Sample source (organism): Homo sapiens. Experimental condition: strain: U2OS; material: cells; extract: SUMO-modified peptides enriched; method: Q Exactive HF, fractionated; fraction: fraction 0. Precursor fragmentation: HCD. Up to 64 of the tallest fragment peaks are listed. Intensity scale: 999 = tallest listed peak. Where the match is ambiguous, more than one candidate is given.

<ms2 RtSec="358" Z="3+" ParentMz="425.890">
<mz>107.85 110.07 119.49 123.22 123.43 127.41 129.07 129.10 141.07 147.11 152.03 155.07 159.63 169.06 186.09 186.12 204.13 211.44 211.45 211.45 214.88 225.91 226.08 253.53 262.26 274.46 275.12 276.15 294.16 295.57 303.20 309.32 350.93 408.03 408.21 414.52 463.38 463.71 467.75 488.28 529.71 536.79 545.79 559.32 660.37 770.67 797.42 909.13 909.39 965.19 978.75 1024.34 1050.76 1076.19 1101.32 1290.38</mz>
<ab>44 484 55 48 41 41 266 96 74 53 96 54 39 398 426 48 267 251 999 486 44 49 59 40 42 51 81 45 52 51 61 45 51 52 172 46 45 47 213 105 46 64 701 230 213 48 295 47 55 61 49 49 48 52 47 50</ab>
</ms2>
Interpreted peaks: 147.11 y1; 204.13 y2; 303.20 y3; 488.28 y5; 559.32 y6; 660.37 y7; 797.42 y8; 467.75 y9++; 545.79 y11++; 186.09 b2; 129.10 y1-H2O; 186.12 y2-H2O; 536.79 y11-H2O++; 169.06 b2-NH3; 226.08 b3-NH3; 129.07 AG internal; 275.12 HH internal; 294.16 GVH internal; 110.07 Imm-H
Match: GQGVHHTAGQVGK, 0.99
Formula: C53H86N20O17; Organism: Homo sapiens; Residues whose order the peaks leave open: G1-Q2, G3-V4, G9-Q10